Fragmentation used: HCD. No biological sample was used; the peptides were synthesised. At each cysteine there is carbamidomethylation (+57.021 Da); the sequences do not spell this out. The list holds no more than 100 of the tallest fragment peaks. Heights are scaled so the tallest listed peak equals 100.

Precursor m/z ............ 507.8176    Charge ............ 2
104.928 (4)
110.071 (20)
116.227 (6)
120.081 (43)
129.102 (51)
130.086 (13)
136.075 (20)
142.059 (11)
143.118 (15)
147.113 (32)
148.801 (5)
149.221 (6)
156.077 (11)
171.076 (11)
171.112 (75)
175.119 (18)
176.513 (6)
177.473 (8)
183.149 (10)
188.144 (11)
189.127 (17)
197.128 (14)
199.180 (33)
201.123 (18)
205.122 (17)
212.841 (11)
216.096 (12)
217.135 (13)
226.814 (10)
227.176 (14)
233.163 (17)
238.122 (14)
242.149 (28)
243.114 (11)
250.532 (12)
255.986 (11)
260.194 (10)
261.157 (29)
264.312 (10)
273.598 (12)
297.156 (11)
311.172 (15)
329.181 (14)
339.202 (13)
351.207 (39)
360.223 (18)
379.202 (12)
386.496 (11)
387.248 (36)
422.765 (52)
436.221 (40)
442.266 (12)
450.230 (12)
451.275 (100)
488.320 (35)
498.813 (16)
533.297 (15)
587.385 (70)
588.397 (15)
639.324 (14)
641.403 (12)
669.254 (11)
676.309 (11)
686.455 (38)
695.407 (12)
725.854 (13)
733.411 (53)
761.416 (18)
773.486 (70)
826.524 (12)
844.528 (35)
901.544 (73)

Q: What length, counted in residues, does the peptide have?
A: Peptide length = 10 residues.

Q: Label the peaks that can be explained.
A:
  147.113 y1
  261.157 y2
  360.223 y3
  488.320 y4
  587.385 y5
  686.455 y6
  773.486 y7
  387.248 y7++
  844.528 y8
  422.765 y8++
  901.544 y9
  451.275 y9++
  171.112 b2
  242.149 b3
  329.181 b4
  129.102 y1-H2O
  130.086 y1-NH3
  442.266 y9-H2O++
  311.172 b4-H2O
  143.118 a2
  498.813 prec-H2O++
  216.096 internal GAS

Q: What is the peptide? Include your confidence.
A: LGASVVKVNK (0.99)

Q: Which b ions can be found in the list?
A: b2, b3 and b4.

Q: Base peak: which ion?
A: m/z 451.275 is assigned as y9++, that is, the last 9 residues (GASVVKVNK), charge 2+.

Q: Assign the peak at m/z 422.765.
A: m/z 422.765 is assigned as y8++, that is, the last 8 residues (ASVVKVNK), charge 2+.

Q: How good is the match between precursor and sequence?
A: The calculated m/z comes out at 507.8189, for an error of -2.6 ppm.